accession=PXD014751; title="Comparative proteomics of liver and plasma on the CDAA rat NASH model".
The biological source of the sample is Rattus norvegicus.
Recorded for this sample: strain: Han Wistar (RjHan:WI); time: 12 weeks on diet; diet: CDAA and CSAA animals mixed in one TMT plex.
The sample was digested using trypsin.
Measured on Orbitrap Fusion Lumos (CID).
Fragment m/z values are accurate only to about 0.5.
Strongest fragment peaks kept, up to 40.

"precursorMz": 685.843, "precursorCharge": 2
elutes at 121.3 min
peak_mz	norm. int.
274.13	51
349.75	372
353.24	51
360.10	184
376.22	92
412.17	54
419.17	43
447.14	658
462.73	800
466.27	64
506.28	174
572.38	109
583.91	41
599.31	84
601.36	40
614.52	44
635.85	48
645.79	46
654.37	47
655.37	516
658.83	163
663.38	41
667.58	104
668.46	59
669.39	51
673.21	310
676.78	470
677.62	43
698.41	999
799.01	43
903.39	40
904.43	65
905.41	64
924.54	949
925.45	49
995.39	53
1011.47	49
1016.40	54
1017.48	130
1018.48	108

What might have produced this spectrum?
1. (ac)-MDASPEPPQK(tmt), 99%

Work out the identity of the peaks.
360.10 = b3 | 376.22 = y1 | 419.17 = a4 | 447.14 = b4 | 462.73 = y6^2 | 506.28 = y7^2 | 599.31 = y9^2 | 601.36 = y3 | 673.21 = b6 | 676.78 = precursor-H2O^2 | 698.41 = y4 | 924.54 = y6 | 925.45 = y6 13C | 995.39 = b9 | 1011.47 = y7

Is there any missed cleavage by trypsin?
None.

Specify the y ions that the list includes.
y1, y3, y4, y6, y7 and y9.

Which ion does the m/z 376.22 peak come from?
m/z: 376.22 | Ion: y1 | Description: the last residue (K), charge 1+